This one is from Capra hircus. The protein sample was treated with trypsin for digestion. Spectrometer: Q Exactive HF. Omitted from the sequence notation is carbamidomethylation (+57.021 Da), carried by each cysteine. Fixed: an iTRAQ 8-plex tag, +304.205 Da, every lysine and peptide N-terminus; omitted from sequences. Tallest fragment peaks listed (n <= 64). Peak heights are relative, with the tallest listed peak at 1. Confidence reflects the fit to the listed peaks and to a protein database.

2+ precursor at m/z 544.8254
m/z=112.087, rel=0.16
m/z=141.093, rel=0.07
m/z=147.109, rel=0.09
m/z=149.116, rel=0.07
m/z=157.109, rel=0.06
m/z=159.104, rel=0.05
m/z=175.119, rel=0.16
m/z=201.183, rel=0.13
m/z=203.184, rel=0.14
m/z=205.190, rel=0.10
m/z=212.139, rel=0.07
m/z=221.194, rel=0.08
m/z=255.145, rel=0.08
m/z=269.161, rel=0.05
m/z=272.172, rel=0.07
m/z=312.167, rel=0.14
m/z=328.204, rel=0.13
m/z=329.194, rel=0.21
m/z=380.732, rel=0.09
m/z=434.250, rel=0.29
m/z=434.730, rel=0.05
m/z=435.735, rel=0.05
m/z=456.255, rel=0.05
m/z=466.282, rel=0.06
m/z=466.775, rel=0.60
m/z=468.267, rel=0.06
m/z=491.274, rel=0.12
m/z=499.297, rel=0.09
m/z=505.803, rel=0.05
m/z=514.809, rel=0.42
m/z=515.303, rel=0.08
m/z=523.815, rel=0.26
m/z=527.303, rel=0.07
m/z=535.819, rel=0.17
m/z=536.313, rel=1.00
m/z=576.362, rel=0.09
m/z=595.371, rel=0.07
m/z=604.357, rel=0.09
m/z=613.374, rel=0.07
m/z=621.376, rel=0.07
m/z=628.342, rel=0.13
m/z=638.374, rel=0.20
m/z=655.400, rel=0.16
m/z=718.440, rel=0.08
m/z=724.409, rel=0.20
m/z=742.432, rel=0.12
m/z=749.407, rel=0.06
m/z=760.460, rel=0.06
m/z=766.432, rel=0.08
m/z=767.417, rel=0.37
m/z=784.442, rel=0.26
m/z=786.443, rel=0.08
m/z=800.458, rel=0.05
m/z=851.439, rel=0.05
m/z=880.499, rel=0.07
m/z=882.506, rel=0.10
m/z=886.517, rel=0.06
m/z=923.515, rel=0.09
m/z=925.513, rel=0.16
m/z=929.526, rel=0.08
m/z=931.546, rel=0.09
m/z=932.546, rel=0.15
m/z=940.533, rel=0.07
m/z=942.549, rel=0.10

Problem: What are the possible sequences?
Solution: EGLRGPR
Conf.: secure, 99%
Next best: none in contention

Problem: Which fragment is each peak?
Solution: [(112.09, "imm(R-NH3)"), (157.11, "y1-H2O"), (175.12, "y1"), (255.15, "y2-NH3"), (272.17, "y2"), (312.17, "y3-NH3"), (328.20, "y6 2+"), (329.19, "y3"), (380.73, "b4 2+"), (434.25, "b1"), (468.27, "y4-NH3"), (491.27, "b2"), (535.82, "precursor-H2O 2+"), (536.31, "precursor-NH3 2+"), (576.36, "a3"), (604.36, "b3"), (638.37, "y6-NH3"), (655.40, "y6"), (760.46, "b4"), (800.46, "b5-NH3")]

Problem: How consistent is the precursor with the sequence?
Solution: The computed m/z is 544.8275; the error is therefore -3.9 ppm.

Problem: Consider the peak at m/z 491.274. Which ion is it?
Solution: That's b2 at m/z 491.274, in other words the first 2 residues (EG), charge 1+.

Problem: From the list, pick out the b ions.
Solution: b1, b2, b3 and b4.

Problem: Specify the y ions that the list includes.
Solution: y1, y2, y3 and y6.